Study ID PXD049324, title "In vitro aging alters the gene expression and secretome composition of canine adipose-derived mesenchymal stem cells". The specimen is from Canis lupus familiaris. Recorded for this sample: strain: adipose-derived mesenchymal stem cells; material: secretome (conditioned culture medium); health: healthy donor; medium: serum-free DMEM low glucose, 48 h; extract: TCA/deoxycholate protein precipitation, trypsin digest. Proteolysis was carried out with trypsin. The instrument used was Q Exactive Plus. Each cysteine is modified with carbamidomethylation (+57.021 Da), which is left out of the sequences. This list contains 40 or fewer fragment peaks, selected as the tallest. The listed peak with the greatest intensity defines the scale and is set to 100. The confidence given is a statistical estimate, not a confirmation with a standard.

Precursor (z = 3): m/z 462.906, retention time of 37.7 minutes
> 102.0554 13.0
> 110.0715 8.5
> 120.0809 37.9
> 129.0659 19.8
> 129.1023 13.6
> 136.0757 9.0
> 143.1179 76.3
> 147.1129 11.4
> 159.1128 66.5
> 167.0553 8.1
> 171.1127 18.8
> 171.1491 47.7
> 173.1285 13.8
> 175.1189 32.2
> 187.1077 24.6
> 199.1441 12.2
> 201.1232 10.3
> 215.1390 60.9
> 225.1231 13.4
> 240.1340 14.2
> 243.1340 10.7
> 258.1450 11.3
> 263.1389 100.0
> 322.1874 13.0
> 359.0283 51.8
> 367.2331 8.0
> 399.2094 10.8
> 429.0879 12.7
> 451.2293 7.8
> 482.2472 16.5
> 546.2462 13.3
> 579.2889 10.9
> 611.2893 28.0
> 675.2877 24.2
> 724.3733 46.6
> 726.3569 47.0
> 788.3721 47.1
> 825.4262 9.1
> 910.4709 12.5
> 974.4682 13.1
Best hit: EIGISVLEM[+15.9949]SHR
Conf.: high
Modified residues: oxidation on M9
Chemical formula: C58H99N17O20S
Bonds covered: 7 of 11
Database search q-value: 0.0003
Species: Canis lupus
Observed mass: 1385.696 Da
Fragment annotation:
> 102.0554 13.0 [a(1)]
> 110.0715 8.5 [H immonium]
> 120.0809 37.9 [unassigned]
> 129.0659 19.8 [unassigned]
> 129.1023 13.6 [unassigned]
> 136.0757 9.0 [unassigned]
> 143.1179 76.3 [unassigned]
> 147.1129 11.4 [unassigned]
> 159.1128 66.5 [unassigned]
> 167.0553 8.1 [unassigned]
> 171.1127 18.8 [unassigned]
> 171.1491 47.7 [unassigned]
> 173.1285 13.8 [unassigned]
> 175.1189 32.2 [y(1)]
> 187.1077 24.6 [unassigned]
> 199.1441 12.2 [unassigned]
> 201.1232 10.3 [unassigned]
> 215.1390 60.9 [a(2)]
> 225.1231 13.4 [b(2)-H2O]
> 240.1340 14.2 [internal GIS-H2O]
> 243.1340 10.7 [b(2)]
> 258.1450 11.3 [internal GIS]
> 263.1389 100.0 [unassigned]
> 322.1874 13.0 [unassigned]
> 359.0283 51.8 [unassigned]
> 367.2331 8.0 [unassigned]
> 399.2094 10.8 [y(3)]
> 429.0879 12.7 [unassigned]
> 451.2293 7.8 [unassigned]
> 482.2472 16.5 [y(4)-CH4SO]
> 546.2462 13.3 [y(4)]
> 579.2889 10.9 [unassigned]
> 611.2893 28.0 [y(5)-CH4SO]
> 675.2877 24.2 [y(5)]
> 724.3733 46.6 [y(6)-CH4SO]
> 726.3569 47.0 [unassigned]
> 788.3721 47.1 [y(6)]
> 825.4262 9.1 [unassigned]
> 910.4709 12.5 [y(8)-CH4SO]
> 974.4682 13.1 [y(8)]
Likely co-fragmented peptide: VVFQEFR, 2+, precursor 462.75. Ions: b(2) 199.1441, y(2) 322.1874, y(3) 451.2293, y(4) 579.2889, y(5) 726.3569, y(6) 825.4262